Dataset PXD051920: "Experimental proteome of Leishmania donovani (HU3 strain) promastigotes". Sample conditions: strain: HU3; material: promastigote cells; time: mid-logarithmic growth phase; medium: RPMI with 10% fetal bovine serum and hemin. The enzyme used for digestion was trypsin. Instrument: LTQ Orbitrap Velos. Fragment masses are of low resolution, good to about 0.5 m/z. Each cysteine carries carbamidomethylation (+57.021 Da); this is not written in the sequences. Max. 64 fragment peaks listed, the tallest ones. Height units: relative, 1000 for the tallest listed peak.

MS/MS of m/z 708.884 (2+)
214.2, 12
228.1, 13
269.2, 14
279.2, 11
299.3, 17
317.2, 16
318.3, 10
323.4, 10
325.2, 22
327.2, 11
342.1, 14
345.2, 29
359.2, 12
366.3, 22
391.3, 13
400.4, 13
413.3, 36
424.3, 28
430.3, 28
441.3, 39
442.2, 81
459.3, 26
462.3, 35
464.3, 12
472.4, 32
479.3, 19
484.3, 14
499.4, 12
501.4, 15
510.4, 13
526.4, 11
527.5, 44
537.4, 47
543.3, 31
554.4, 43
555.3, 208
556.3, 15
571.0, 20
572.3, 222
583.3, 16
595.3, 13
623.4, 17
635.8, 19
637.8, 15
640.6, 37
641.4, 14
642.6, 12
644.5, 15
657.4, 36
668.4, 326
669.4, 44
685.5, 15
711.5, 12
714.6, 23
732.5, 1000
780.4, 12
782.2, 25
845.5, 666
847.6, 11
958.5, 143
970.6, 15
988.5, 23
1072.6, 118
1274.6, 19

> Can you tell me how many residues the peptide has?
Residue count: 15.

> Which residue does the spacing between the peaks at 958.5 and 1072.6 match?
The distance between the peaks is 114.1, which fits the residue mass of asparagine (N), 114.0.

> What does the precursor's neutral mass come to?
Evaluating 2 × (m/z − 1.00728) gives 1415.753 Da.

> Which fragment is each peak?
y8 at 732.5, y9 at 845.5, y10 at 958.5, y11 at 1072.6, b4 at 345.2, b5 at 459.3, b6 at 572.3, y5-NH3 at 430.3, y8-H2O at 714.6, b5-H2O at 441.3, b5-NH3 at 442.2, b6-H2O at 554.4, b6-NH3 at 555.3, b7-NH3 at 668.4, a7 at 657.4, b6-NH3 M+1 at 556.3, b7-NH3 M+1 at 669.4

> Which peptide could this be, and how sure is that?
AAAMNIIPSTTGAAK (0.99)

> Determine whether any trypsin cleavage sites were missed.
None present.

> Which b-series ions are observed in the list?
b4, b5 and b6.

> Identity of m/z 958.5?
mz=958.5; ion=y10; description=the last 10 residues (IIPSTTGAAK), charge 1+